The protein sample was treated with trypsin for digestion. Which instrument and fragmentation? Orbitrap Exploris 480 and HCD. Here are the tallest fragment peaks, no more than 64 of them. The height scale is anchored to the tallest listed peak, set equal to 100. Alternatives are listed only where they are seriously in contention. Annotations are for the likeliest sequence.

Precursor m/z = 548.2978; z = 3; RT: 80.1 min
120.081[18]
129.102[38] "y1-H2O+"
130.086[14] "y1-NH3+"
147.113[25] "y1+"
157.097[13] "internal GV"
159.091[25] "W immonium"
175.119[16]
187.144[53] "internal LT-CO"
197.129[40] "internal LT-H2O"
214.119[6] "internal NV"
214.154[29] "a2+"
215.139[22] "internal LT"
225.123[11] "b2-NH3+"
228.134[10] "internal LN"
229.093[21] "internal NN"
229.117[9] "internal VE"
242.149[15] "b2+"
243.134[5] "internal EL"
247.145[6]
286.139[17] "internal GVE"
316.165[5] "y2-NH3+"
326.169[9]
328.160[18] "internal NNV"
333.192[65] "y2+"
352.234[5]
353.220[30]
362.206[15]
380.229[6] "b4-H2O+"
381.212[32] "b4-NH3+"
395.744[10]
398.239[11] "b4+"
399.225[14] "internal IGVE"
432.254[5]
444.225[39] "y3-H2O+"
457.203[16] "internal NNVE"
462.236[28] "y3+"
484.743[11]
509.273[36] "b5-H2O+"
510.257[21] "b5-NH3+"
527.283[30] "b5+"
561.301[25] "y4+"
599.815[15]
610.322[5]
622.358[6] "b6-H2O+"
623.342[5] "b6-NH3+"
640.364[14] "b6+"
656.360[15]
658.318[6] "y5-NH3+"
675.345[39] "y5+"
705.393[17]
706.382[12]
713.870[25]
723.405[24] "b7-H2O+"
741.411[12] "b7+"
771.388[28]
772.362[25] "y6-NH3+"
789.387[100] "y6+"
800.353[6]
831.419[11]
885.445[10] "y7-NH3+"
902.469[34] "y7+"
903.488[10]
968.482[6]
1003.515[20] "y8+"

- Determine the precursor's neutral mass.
  (m/z − 1.00728) × 3 = 1641.872 Da.

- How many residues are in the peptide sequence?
  14 residues.

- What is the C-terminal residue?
  Lysine [K].

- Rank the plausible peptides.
  QIGVELTLNNVEWK
Match confidence: 99%

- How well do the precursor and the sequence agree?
  The m/z should be 548.2982 in theory, so the error is -0.6 ppm.

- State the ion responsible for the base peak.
  That's y6+ at m/z 789.387, in other words the last 6 residues (NNVEWK), charge 1+.